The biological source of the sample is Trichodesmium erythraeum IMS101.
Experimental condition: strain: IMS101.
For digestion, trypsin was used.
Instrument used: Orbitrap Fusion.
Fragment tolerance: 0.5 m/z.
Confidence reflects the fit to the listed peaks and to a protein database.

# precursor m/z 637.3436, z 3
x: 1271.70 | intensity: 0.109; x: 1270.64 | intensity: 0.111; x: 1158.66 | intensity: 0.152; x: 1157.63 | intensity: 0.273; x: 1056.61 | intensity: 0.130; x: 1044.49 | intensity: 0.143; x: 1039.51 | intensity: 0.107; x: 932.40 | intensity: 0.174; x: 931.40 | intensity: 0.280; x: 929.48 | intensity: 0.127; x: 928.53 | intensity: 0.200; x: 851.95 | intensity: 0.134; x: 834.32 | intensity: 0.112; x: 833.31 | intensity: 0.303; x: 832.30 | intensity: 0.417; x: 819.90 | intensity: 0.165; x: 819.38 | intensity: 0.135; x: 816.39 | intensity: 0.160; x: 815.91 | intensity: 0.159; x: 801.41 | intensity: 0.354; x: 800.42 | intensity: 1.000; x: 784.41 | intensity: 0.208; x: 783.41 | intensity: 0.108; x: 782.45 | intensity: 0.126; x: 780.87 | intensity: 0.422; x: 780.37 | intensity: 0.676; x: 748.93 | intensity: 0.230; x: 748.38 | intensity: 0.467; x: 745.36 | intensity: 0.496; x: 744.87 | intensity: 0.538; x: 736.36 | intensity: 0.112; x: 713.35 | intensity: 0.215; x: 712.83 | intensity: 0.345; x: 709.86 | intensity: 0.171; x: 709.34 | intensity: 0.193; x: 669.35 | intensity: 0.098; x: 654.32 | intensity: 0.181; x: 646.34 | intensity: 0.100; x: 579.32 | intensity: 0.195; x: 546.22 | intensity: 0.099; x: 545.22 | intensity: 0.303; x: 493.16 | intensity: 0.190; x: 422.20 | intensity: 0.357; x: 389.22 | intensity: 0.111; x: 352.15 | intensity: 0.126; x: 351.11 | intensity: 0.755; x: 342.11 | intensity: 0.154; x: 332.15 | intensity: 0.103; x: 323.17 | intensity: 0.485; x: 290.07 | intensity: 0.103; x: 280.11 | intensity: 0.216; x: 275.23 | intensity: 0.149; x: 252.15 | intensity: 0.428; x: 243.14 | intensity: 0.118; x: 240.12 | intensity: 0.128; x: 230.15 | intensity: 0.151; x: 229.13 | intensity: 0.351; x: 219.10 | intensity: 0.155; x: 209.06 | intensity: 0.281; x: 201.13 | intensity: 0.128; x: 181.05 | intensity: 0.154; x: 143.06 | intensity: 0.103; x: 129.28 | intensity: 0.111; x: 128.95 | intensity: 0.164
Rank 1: (pyro)-QPAAAAM(ox)LTQKPSNINKK (prob. 99%)
Mods: cyclisation to pyroglutamate on the N-terminus and oxidation on M7
Molecular formula: C82H140N24O26S
Calculated mass: 1909.0091 Da
Explained intensity: 52%
Bond coverage: 12 of 17
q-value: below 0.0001
Protein: Uncharacterized protein (Tery_4593, Q10W05)
Position in protein: 5-22
Organism: Trichodesmium erythraeum
Measured neutral mass: 1909.009 Da
Residues whose order the peaks leave open: Q1-P2, P12-I15
Annotation:
x: 1271.70 | intensity: 0.109 | id: y(11) 13C; x: 1270.64 | intensity: 0.111 | id: y(11); x: 1158.66 | intensity: 0.152 | id: y(10) 13C; x: 1157.63 | intensity: 0.273 | id: y(10); x: 1056.61 | intensity: 0.130 | id: y(9); x: 1044.49 | intensity: 0.143 | id: unknown; x: 1039.51 | intensity: 0.107 | id: y(9)-NH3; x: 932.40 | intensity: 0.174 | id: unknown; x: 931.40 | intensity: 0.280 | id: unknown; x: 929.48 | intensity: 0.127 | id: y(8) 13C; x: 928.53 | intensity: 0.200 | id: y(8); x: 851.95 | intensity: 0.134 | id: y(16)++; x: 834.32 | intensity: 0.112 | id: unknown; x: 833.31 | intensity: 0.303 | id: unknown; x: 832.30 | intensity: 0.417 | id: unknown; x: 819.90 | intensity: 0.165 | id: unknown; x: 819.38 | intensity: 0.135 | id: unknown; x: 816.39 | intensity: 0.160 | id: y(15)++; x: 815.91 | intensity: 0.159 | id: unknown; x: 801.41 | intensity: 0.354 | id: y(7) 13C; x: 800.42 | intensity: 1.000 | id: y(7); x: 784.41 | intensity: 0.208 | id: unknown; x: 783.41 | intensity: 0.108 | id: unknown; x: 782.45 | intensity: 0.126 | id: y(7)-H2O; x: 780.87 | intensity: 0.422 | id: unknown; x: 780.37 | intensity: 0.676 | id: y(14)++; x: 748.93 | intensity: 0.230 | id: unknown; x: 748.38 | intensity: 0.467 | id: unknown; x: 745.36 | intensity: 0.496 | id: unknown; x: 744.87 | intensity: 0.538 | id: y(13)++; x: 736.36 | intensity: 0.112 | id: unknown; x: 713.35 | intensity: 0.215 | id: unknown; x: 712.83 | intensity: 0.345 | id: unknown; x: 709.86 | intensity: 0.171 | id: unknown; x: 709.34 | intensity: 0.193 | id: y(12)++; x: 669.35 | intensity: 0.098 | id: unknown; x: 654.32 | intensity: 0.181 | id: unknown; x: 646.34 | intensity: 0.100 | id: unknown; x: 579.32 | intensity: 0.195 | id: y(10)++; x: 546.22 | intensity: 0.099 | id: unknown; x: 545.22 | intensity: 0.303 | id: unknown; x: 493.16 | intensity: 0.190 | id: b(6); x: 422.20 | intensity: 0.357 | id: b(5); x: 389.22 | intensity: 0.111 | id: y(3); x: 352.15 | intensity: 0.126 | id: b(4) 13C; x: 351.11 | intensity: 0.755 | id: b(4); x: 342.11 | intensity: 0.154 | id: unknown; x: 332.15 | intensity: 0.103 | id: unknown; x: 323.17 | intensity: 0.485 | id: a(4); x: 290.07 | intensity: 0.103 | id: unknown; x: 280.11 | intensity: 0.216 | id: b(3); x: 275.23 | intensity: 0.149 | id: y(2); x: 252.15 | intensity: 0.428 | id: a(3); x: 243.14 | intensity: 0.118 | id: unknown; x: 240.12 | intensity: 0.128 | id: unknown; x: 230.15 | intensity: 0.151 | id: unknown; x: 229.13 | intensity: 0.351 | id: unknown; x: 219.10 | intensity: 0.155 | id: unknown; x: 209.06 | intensity: 0.281 | id: b(2); x: 201.13 | intensity: 0.128 | id: unknown; x: 181.05 | intensity: 0.154 | id: a(2); x: 143.06 | intensity: 0.103 | id: unknown; x: 129.28 | intensity: 0.111 | id: unknown; x: 128.95 | intensity: 0.164 | id: unknown